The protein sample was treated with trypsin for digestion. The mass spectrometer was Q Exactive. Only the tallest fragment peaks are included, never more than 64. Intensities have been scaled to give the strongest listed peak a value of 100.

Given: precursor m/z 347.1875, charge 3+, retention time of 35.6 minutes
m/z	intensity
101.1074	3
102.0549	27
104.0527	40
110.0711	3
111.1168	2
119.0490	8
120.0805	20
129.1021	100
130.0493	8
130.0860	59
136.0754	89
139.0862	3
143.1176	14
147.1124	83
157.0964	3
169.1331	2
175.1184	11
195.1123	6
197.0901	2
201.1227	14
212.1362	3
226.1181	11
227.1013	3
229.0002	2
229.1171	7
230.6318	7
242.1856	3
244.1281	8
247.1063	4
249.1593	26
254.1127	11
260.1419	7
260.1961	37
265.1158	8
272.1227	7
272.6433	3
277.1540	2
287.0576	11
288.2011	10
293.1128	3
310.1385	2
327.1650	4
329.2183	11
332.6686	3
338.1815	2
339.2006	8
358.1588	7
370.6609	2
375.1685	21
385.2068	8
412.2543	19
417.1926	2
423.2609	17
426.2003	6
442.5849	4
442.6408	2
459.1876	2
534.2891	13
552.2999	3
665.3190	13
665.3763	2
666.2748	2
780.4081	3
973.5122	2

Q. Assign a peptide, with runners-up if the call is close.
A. MKDIEYLK 0.99

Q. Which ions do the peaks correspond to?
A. y1 147.1124; y2 260.1961; y3 423.2609; y3^2 212.1362; y4 552.2999; y5 665.3763; y6 780.4081; b2 260.1419; b3 375.1685; y1-18 129.1021; y1-17 130.0860; y2-18 242.1856; y4-18 534.2891; int(DI-28) 201.1227; int(DI) 229.1171; int(KD) 244.1281; int(YL-28) 249.1593; int(EY-28) 265.1158; int(YL) 277.1540; int(EY) 293.1128; int(DIE) 358.1588; immonium K 101.1074; immonium E 102.0549; immonium M 104.0527; immonium Y 136.0754

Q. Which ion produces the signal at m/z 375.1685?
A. m/z 375.1685 represents b3, namely the first 3 residues (MKD), charge 1+.

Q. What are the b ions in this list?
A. b2 and b3.

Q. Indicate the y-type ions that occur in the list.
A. y1, y2, y3, y4, y5 and y6.